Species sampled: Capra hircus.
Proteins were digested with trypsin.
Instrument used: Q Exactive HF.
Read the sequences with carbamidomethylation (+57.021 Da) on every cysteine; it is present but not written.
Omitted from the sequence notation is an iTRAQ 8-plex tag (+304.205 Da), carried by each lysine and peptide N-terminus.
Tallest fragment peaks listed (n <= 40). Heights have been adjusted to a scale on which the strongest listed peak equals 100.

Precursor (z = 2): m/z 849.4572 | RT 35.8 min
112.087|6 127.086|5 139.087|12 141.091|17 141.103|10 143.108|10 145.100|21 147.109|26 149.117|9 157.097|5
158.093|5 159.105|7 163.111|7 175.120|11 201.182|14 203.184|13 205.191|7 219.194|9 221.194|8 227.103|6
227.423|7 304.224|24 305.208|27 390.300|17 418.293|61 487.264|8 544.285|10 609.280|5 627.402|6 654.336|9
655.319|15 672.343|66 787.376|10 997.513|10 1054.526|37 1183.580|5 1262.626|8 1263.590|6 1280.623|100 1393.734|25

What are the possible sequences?
IPEGPIDQGPASGR [99%]

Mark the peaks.
112.087 R-NH3 immonium, 158.093 y1-NH3, 175.120 y1, 227.103 internal-PE, 390.300 a1, 418.293 b1, 487.264 y5, 544.285 y6, 654.336 y7-H2O, 655.319 y7-NH3, 672.343 y7, 787.376 y8, 997.513 y10, 1054.526 y11, 1183.580 y12, 1262.626 y13-H2O, 1263.590 y13-NH3, 1280.623 y13

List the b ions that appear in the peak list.
b1.